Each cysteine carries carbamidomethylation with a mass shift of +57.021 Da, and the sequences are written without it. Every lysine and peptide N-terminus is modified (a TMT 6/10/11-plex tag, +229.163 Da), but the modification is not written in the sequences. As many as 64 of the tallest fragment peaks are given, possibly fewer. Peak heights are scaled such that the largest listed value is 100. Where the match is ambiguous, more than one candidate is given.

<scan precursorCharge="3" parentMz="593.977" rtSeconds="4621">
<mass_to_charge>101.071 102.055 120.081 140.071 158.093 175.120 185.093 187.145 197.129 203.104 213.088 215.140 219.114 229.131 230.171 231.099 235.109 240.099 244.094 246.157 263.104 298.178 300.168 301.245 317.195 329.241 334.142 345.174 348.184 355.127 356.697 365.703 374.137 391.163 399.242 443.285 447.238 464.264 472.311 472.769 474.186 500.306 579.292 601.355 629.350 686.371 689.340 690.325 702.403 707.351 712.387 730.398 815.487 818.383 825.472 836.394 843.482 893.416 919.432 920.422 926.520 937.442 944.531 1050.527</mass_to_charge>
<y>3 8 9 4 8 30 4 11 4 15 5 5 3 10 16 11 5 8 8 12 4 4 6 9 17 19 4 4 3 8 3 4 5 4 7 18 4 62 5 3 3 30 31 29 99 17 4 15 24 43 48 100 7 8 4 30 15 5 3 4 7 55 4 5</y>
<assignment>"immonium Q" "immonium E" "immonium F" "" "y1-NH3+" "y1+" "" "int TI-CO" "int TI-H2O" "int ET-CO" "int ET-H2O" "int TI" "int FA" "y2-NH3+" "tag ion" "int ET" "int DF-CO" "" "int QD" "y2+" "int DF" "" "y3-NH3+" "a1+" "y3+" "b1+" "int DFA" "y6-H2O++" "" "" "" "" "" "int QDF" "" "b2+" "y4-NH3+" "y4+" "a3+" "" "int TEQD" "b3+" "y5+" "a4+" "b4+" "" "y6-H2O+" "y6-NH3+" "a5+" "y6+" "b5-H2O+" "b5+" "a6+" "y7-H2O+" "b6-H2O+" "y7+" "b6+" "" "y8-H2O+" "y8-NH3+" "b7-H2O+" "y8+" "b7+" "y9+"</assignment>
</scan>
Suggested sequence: VNGETITEQDFAAR (prob. 0.99)
Intensity explained: 92%; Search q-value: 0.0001

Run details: Taxonomy: Desulfitobacterium hafniense DCB-2. Sample details: strain: DCB-2; material: cells; extract: OFF-Gel peptide fraction; fraction: 01. Cleaved with trypsin. Fragmentation: HCD; instrument: Orbitrap Fusion Lumos.